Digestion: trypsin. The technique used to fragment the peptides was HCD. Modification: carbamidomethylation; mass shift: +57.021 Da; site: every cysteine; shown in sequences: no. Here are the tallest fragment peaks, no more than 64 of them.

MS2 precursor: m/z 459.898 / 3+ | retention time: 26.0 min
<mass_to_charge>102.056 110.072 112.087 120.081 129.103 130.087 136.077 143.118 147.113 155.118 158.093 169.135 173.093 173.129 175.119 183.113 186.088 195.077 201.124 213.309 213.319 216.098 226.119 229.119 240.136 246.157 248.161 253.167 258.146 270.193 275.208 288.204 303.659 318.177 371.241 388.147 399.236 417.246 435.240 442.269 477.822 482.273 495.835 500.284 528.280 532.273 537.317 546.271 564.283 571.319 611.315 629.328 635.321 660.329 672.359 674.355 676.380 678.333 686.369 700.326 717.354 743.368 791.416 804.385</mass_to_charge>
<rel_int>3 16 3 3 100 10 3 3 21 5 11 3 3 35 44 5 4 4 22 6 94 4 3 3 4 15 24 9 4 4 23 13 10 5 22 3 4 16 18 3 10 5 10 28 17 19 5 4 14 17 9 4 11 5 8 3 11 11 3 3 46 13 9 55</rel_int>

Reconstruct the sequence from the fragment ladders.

The 3+ precursor ion, m/z 459.898, has neutral mass 1376.672 Da.

y series from the C-terminal end, starting value H2O + H+ (19.018):
y1 175.119: +156.101 = R
y2 288.204: +113.085 = L/I
y3 435.240: +147.036 = M(+15.99)
y4 564.283: +129.043 = E
y5 635.321: +71.038 = A
The gap from the last y ion to the whole peptide (MH+) is 742.36, which corresponds to a gap, not read here

For the b series, read from the N-terminus and start from a proton (1.007):
b2 270.193: +269.186 = maybe L/I + R; order not shown
b3 399.236: +129.043 = E
b4 528.280: +129.044 = E
b5 629.328: +101.048 = T
b6 743.368: +114.040 = N

Reading, N- to C-terminus: [269.186]EETNAEM(+15.99)LR (unresolved stretches are given as masses). Read L as L or I.

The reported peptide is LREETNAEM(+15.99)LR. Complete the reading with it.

269.186 = LR (calculated 269.185)
Total: 1376.672 Da calculated, 1376.672 Da from the precursor.

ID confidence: 99%
Fragment annotation: y1 = 175.119; y2 = 288.204; y3 = 435.240; y4 = 564.283; y5 = 635.321; b2 = 270.193; b3 = 399.236; b4 = 528.280; b5 = 629.328; b6 = 743.368; y1-NH3 = 158.093; y4-H2O = 546.271; y5-CH4SO = 571.319; b2-NH3 = 253.167; b5-H2O = 611.315; a3 = 371.241; a4 = 500.284; imm(E) = 102.056; imm(R-NH3) = 112.087